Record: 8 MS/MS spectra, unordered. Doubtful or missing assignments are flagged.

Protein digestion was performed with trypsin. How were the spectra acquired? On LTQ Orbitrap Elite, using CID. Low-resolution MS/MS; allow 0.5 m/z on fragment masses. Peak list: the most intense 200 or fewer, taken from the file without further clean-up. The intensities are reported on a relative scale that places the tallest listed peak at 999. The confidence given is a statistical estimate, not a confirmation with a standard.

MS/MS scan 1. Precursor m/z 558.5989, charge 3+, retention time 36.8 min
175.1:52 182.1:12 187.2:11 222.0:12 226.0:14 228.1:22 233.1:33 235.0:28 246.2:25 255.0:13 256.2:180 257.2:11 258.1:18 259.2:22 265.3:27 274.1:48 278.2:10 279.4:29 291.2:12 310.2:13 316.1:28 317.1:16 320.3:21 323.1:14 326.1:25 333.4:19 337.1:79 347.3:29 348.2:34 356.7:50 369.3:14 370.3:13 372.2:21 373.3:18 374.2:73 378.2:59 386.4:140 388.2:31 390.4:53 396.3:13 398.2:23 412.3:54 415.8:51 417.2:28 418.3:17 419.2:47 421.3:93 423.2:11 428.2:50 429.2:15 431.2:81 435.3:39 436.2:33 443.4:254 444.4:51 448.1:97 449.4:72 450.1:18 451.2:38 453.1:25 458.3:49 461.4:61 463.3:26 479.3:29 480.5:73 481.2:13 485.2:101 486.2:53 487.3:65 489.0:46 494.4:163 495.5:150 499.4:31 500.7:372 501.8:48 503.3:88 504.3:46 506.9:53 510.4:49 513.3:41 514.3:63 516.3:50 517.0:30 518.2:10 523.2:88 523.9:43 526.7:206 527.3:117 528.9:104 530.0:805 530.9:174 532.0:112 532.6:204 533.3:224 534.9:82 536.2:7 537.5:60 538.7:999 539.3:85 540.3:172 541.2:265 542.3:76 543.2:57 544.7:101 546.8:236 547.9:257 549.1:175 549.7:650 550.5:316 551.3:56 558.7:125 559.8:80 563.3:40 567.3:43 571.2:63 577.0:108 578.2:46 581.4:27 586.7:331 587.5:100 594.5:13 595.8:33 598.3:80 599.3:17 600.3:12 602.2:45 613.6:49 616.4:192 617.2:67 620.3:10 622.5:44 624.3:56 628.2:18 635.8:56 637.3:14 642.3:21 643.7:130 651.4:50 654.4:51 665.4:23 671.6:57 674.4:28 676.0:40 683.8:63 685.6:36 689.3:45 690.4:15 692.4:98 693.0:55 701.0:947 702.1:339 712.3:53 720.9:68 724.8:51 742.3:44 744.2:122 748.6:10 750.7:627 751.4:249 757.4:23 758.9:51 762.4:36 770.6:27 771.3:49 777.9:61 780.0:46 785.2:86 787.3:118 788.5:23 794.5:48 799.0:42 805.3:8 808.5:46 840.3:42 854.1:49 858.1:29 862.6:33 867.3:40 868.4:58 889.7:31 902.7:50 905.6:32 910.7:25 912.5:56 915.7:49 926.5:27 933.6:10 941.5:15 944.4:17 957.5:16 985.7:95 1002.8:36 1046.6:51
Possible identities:
- WSGTPSPQGAEMRGGR: toss-up
Ion assignments: 175.1 (y1); 530.0 (y10++); 701.0 (y14++); 274.1 (b2); 616.4 (b6); 421.3 (b8++); 485.2 (b10++); 549.7 (b11++); 750.7 (b15++); 617.2 (b6 M+1)

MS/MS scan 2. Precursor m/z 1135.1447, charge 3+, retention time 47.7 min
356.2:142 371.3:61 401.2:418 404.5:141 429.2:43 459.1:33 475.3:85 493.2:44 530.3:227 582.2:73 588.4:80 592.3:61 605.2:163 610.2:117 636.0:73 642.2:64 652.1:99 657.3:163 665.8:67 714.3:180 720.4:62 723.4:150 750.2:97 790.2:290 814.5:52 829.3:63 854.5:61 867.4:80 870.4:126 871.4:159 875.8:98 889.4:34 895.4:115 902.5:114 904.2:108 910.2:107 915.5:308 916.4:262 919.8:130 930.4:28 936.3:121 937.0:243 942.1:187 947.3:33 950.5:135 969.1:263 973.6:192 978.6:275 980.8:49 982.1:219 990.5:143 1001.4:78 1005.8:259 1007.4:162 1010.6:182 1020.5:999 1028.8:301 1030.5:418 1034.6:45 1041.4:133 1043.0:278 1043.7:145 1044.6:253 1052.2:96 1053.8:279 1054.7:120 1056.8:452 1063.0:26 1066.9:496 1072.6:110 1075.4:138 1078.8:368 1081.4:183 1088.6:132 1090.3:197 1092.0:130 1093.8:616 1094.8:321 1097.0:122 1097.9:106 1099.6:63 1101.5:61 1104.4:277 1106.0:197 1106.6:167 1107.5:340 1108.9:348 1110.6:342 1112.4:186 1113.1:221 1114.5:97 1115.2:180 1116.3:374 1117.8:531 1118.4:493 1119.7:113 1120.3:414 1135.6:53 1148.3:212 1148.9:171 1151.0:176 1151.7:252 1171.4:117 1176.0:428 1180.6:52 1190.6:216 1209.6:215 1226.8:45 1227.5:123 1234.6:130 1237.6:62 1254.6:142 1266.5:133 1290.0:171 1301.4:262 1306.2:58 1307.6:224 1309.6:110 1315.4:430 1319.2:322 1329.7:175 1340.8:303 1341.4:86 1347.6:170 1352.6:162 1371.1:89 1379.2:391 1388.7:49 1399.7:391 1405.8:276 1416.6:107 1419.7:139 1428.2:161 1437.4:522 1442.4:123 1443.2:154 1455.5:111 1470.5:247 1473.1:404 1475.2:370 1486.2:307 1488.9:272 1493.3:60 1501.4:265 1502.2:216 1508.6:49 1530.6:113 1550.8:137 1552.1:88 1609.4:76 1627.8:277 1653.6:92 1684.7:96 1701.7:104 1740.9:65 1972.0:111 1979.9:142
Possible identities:
- LDTEAPYC[Carbamidomethyl]GPSSYN[Deamidated]QGQESGAGC[Carbamidomethyl]GPGDVFPER: long shot
- LDTEAPYC[Carbamidomethyl]GPSSYNQ[Deamidated]GQESGAGC[Carbamidomethyl]GPGDVFPER: long shot
- LDTEAPYC[Carbamidomethyl]GPSSYNQGQ[Deamidated]ESGAGC[Carbamidomethyl]GPGDVFPER: long shot
Localization is not certain.
Ion assignments for the leading candidate: 401.2 (y3); 973.6 (y9); 1190.6 (y11); 1405.8 (y14); 982.1 (y19++); 1151.0 (y22++); 1227.5 (y24++); 1307.6 (y25++); 1437.4 (y27++); 1473.1 (y28++); 459.1 (b4); 790.2 (b7); 950.5 (b8); 1007.4 (b9); 1104.4 (b10); 1684.7 (b15); 871.4 (b16++); 1043.7 (b19++); 1379.2 (b27++); 1550.8 (b30++); 1388.7 (y14-NH3); 1034.6 (b19-H2O++); 1063.0 (b20-H2O++); 1419.7 (b28-H2O++); 1493.3 (b29-H2O++); 530.3 (b5 or y4-H2O)

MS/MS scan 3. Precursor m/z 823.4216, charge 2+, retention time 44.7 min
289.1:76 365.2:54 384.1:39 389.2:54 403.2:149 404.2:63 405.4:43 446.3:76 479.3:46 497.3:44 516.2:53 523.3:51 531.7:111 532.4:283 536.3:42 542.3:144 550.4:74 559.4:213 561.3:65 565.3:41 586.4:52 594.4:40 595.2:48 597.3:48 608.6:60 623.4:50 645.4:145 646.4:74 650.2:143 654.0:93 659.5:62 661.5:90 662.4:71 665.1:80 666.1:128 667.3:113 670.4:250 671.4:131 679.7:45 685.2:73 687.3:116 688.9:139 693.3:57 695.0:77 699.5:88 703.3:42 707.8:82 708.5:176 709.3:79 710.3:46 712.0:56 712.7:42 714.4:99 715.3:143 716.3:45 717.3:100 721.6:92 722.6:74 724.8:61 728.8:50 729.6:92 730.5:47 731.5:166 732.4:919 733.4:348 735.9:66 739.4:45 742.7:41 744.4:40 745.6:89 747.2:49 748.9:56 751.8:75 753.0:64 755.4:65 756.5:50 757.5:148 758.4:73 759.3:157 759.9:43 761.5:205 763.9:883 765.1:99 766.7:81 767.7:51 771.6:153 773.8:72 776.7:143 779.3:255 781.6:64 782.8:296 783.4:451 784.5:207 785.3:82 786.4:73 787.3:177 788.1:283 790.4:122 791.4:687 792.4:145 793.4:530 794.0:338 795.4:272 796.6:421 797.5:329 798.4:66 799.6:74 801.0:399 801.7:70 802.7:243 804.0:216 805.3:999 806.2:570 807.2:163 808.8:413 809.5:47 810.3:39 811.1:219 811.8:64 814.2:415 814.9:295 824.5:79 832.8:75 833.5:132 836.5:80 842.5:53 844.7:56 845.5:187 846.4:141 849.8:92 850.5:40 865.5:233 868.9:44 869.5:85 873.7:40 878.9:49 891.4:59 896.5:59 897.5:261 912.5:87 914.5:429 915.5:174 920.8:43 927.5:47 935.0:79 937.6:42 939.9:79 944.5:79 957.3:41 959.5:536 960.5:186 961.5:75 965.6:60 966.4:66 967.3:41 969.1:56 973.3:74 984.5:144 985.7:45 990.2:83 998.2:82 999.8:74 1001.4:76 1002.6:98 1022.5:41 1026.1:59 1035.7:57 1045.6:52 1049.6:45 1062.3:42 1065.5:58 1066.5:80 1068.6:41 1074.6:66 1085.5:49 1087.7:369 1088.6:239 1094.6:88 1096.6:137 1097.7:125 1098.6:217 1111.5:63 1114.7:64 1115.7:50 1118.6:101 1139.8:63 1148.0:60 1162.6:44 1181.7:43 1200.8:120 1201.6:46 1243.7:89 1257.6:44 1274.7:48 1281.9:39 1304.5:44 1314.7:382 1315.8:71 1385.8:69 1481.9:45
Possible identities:
- M[Oxidation]LANLQNISLQ[Deamidated]NNR: very likely
Formula: C67H116N22O24S
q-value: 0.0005
Ion assignments: 289.1 (y2); 403.2 (y3); 532.4 (y4); 645.4 (y5); 732.4 (y6); 845.5 (y7); 959.5 (y8); 1087.7 (y9); 1200.8 (y10); 1314.7 (y11); 1385.8 (y12); 446.3 (b4); 559.4 (b5); 687.3 (b6); 914.5 (b8); 1001.4 (b9); 1114.7 (b10); 1243.7 (b11); 714.4 (y6-H2O); 542.3 (b5-NH3); 670.4 (b6-NH3); 783.4 (b7-H2O); 896.5 (b8-H2O); 897.5 (b8-NH3); 984.5 (b9-NH3); 1096.6 (b10-H2O); 814.2 (precursor-H2O++); 646.4 (y5 M+1); 671.4 (b6-NH3 M+1); 733.4 (y6 M+1); 784.5 (b7-H2O M+1); 915.5 (b8 M+1); 960.5 (y8 M+1); 1088.6 (y9 M+1); 1115.7 (b10 M+1); 1201.6 (y10 M+1); 1315.8 (y11 M+1)

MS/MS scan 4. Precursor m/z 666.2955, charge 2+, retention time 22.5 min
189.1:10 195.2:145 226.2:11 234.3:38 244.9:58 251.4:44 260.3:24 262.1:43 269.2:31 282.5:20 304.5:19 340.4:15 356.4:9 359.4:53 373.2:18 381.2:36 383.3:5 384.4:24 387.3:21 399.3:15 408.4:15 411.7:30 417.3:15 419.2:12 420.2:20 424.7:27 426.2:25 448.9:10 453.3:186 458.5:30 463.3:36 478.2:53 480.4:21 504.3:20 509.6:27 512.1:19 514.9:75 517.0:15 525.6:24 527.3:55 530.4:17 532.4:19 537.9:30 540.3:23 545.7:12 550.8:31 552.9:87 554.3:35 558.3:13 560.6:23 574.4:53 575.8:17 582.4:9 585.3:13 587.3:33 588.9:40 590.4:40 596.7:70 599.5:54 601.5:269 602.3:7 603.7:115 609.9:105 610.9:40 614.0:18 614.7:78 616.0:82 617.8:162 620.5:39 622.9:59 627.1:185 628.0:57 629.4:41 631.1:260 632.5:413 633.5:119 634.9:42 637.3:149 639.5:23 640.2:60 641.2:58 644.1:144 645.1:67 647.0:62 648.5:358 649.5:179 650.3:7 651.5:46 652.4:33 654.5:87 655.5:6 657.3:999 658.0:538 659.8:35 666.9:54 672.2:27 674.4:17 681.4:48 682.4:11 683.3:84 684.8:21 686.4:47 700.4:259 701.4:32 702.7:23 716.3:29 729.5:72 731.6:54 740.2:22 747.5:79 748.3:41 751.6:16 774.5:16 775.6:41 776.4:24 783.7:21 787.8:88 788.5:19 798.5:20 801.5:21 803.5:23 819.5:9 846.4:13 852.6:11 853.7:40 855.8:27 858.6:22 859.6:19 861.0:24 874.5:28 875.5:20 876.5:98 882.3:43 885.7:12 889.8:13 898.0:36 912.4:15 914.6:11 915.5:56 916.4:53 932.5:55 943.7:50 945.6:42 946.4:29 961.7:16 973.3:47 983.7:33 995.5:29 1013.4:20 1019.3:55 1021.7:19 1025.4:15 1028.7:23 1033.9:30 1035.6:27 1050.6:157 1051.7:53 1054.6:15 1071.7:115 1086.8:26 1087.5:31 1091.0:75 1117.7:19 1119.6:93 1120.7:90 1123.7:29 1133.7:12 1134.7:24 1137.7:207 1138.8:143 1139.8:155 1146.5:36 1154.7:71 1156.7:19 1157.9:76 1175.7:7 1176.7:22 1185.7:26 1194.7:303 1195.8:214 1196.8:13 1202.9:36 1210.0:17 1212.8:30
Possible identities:
- HGTC[Carbamidomethyl]EDC[Propionamide]VLAR: very likely
Formula: C52H86N18O19S2
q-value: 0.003
Ion assignments: 359.4 (y3); 458.5 (y4); 632.5 (y5); 747.5 (y6); 876.5 (y7); 1137.7 (y9); 1194.7 (y10); 195.2 (b2); 700.4 (b6); 874.5 (b7); 729.5 (y6-H2O); 858.6 (y7-H2O); 1119.6 (y9-H2O); 1176.7 (y10-H2O); 657.3 (precursor-H2O++); 633.5 (y5 M+1); 701.4 (b6 M+1); 748.3 (y6 M+1); 1138.8 (y9 M+1); 1195.8 (y10 M+1)

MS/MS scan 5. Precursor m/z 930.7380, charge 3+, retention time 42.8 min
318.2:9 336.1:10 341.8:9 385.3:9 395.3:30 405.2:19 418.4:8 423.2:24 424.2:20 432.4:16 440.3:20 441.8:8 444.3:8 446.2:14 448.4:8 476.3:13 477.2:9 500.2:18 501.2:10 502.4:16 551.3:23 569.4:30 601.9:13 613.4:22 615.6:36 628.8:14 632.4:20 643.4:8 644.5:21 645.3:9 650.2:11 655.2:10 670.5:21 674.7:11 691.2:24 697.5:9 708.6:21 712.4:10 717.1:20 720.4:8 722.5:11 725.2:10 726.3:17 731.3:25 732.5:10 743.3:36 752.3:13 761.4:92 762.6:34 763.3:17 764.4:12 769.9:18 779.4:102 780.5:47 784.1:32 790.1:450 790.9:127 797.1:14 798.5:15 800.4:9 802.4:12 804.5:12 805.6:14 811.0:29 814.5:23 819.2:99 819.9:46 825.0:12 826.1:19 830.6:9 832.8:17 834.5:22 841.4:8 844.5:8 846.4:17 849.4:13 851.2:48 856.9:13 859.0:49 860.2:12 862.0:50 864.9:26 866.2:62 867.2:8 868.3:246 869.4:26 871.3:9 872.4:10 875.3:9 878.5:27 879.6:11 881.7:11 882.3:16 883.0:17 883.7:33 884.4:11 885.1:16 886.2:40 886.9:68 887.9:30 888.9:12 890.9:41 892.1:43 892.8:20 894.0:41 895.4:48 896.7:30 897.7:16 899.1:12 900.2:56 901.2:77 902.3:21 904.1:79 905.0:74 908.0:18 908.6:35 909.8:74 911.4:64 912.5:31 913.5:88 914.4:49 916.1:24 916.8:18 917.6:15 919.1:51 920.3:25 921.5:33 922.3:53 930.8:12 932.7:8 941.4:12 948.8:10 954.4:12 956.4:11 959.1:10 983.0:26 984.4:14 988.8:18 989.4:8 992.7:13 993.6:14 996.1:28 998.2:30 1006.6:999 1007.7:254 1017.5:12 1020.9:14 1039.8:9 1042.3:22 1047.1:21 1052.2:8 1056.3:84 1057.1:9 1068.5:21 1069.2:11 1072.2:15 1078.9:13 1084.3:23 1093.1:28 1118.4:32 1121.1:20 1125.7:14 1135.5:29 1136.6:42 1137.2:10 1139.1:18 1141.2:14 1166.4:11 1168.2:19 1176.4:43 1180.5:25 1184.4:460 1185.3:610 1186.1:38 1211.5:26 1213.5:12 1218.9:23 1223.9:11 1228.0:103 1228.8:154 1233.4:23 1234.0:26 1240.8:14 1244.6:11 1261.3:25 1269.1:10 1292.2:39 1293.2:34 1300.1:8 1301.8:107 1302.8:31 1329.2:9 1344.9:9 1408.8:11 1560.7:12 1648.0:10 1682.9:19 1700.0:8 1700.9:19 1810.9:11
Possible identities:
- TSFSPC[Carbamidomethyl]VPQC[Carbamidomethyl]Q[Deamidated]TQGSYGSFTEQHR: toss-up
- TSFSPC[Carbamidomethyl]VPQC[Carbamidomethyl]QTQ[Deamidated]GSYGSFTEQHR: toss-up
- TSFSPC[Carbamidomethyl]VPQ[Deamidated]C[Carbamidomethyl]QTQGSYGSFTEQHR: long shot
Localization is not certain.
Ion assignments for the leading candidate: 569.4 (y4); 670.5 (y5); 1211.5 (y10); 894.0 (y15++); 1006.6 (y17++); 1056.3 (y18++); 1184.4 (y20++); 1228.0 (y21++); 819.2 (y21+++); 1301.8 (y22++); 868.3 (y22+++); 779.4 (b7); 551.3 (y4-H2O); 761.4 (b7-H2O); 790.1 (y20+++ or b14++); 780.5 (b7 M+1)

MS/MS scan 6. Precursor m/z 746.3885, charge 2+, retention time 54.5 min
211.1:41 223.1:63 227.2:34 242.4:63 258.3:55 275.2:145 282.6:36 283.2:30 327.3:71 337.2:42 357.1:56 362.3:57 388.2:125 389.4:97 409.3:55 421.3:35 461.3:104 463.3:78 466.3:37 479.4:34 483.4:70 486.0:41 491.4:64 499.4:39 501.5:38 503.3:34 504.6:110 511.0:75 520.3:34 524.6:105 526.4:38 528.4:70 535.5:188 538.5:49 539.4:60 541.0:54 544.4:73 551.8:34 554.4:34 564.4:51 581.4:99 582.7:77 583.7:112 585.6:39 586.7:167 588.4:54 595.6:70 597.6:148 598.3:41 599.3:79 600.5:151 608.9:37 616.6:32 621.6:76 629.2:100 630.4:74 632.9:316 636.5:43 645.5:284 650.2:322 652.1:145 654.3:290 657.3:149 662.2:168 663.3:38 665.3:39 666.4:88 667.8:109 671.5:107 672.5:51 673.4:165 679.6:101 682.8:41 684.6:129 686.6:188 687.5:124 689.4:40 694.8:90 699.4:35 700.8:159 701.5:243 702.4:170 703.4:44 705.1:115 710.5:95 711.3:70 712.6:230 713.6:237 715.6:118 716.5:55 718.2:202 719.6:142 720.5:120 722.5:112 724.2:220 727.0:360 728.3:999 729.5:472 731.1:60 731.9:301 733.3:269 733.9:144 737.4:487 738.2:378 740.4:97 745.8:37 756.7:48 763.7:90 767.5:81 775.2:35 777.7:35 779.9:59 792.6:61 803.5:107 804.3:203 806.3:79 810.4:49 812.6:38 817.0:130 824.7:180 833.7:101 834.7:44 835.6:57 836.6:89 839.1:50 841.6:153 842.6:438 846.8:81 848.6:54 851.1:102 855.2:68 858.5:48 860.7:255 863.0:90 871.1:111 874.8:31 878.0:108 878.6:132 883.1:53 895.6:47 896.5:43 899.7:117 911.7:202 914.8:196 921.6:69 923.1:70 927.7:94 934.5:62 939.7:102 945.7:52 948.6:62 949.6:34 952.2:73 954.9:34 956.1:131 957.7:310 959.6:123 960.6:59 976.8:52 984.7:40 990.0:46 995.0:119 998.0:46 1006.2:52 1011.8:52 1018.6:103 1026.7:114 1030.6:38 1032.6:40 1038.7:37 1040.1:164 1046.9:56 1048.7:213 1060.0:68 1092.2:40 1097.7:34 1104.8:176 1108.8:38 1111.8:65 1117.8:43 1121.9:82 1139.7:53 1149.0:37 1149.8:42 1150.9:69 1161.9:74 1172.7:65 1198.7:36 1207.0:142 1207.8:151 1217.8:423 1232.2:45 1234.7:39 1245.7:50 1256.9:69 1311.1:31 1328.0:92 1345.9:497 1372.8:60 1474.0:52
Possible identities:
- VGTLTQEIDFLQQ: near certain
Formula: C66H106N16O23
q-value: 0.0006
Cleavage: one end was not made by the enzyme
Ion assignments: 275.2 (y2); 388.2 (y3); 535.5 (y4); 650.2 (y5); 763.7 (y6); 1234.7 (y10); 600.5 (b6); 842.6 (b8); 957.7 (b9); 1104.8 (b10); 1217.8 (b11); 1345.9 (b12); 712.6 (b7-NH3); 737.4 (precursor-H2O++)

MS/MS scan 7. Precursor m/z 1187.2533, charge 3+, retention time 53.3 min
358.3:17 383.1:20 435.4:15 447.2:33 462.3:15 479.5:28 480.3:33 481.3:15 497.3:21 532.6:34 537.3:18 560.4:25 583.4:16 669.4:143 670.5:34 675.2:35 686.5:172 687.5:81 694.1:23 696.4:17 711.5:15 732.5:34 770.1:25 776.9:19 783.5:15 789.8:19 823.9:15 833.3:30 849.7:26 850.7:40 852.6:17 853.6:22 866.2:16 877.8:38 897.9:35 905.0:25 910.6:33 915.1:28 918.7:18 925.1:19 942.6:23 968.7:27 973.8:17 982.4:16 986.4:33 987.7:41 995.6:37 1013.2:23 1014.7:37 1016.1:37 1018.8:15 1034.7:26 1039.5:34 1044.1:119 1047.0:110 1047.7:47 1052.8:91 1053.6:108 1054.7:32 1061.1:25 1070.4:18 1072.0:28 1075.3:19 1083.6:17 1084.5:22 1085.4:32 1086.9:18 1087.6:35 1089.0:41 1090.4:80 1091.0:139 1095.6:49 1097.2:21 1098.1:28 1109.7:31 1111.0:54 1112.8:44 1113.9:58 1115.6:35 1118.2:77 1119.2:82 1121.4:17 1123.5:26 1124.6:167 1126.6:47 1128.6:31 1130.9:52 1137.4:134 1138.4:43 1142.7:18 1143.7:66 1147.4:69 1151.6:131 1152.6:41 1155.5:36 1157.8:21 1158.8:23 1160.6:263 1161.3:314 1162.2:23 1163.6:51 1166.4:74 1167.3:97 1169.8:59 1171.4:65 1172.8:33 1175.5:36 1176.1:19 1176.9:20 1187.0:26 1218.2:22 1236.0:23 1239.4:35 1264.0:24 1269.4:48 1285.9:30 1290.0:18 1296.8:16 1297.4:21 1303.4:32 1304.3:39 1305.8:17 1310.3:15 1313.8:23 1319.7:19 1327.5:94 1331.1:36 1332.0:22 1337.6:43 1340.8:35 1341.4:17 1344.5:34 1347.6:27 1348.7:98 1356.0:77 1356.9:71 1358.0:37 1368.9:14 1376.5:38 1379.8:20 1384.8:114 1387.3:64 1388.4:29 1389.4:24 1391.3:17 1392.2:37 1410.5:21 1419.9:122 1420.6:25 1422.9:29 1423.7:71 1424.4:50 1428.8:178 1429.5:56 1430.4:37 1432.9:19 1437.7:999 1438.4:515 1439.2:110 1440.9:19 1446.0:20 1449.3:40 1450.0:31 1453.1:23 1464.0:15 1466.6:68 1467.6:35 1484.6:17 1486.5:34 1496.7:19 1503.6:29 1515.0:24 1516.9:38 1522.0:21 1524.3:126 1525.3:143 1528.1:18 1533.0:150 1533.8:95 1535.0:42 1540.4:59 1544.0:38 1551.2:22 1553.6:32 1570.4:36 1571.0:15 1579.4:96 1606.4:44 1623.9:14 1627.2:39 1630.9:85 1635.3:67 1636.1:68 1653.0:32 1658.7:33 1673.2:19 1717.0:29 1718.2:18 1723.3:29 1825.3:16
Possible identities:
- TTILSGSSNTEATNSIEETGTSGTGFKTAGITAAPGK at M+2: toss-up
- TTILSGSSN[Deamidated]TEATNSIEETGTSGTGFKTAGITAAPGK at M+1: long shot
The 1 Da shift has two readings: isotope or deamidation.
Ion assignments for the leading candidate: 1091.0 (y23++); 1044.1 (y33+++); 1327.5 (b27-H2O++); 1161.3 (y12 or b24-H2O++)

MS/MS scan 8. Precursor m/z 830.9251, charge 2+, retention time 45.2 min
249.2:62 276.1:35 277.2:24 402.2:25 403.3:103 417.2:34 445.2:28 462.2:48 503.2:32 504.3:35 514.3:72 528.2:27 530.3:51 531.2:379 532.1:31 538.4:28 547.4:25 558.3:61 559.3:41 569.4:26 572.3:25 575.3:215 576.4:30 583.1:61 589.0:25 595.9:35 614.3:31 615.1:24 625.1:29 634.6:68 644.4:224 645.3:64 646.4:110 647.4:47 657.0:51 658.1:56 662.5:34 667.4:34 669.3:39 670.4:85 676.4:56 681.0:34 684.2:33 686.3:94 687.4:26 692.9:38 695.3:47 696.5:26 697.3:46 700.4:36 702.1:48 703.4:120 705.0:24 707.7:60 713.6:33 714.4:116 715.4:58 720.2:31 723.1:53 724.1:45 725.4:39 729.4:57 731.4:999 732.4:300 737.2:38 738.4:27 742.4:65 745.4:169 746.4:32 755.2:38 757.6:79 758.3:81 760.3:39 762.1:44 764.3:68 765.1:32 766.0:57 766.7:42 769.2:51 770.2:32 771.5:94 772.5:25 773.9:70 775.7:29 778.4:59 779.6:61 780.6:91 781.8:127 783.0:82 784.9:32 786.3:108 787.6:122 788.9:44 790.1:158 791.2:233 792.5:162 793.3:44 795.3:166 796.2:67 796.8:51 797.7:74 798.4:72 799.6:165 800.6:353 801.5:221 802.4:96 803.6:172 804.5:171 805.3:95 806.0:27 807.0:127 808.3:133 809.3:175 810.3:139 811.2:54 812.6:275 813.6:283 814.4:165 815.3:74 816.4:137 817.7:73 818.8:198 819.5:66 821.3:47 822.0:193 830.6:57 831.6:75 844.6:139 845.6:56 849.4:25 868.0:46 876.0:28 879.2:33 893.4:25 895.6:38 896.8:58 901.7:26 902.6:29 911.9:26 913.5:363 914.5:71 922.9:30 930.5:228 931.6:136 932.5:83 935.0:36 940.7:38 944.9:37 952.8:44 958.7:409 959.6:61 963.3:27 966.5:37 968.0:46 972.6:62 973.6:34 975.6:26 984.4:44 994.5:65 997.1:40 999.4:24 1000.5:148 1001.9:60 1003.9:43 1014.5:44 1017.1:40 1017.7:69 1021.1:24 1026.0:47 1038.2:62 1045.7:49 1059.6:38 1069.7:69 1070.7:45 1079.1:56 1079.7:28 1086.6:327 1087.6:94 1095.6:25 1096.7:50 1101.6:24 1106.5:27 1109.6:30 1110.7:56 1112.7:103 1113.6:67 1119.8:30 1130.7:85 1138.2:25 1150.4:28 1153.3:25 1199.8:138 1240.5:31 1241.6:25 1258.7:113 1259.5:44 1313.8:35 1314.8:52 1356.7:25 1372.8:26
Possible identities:
- M[Dioxidation]LANLQNISLQNNR: likely
Ion assignments: 403.3 (y3); 531.2 (y4); 644.4 (y5); 731.4 (y6); 844.6 (y7); 958.7 (y8); 1086.6 (y9); 1199.8 (y10); 1313.8 (y11); 462.2 (b4); 575.3 (b5); 703.4 (b6); 930.5 (b8); 1130.7 (b10); 1258.7 (b11); 514.3 (y4-NH3); 714.4 (y6-NH3); 445.2 (b4-NH3); 558.3 (b5-NH3); 686.3 (b6-NH3); 913.5 (b8-NH3); 1000.5 (b9-NH3); 249.2 (a2); 547.4 (a5); 822.0 (precursor-H2O++); 532.1 (y4 M+1); 576.4 (b5 M+1); 645.3 (y5 M+1); 687.4 (b6-NH3 M+1); 715.4 (y6-NH3 M+1); 732.4 (y6 M+1); 845.6 (y7 M+1); 914.5 (b8-NH3 M+1); 931.6 (b8 M+1); 959.6 (y8 M+1); 1087.6 (y9 M+1); 1259.5 (b11 M+1)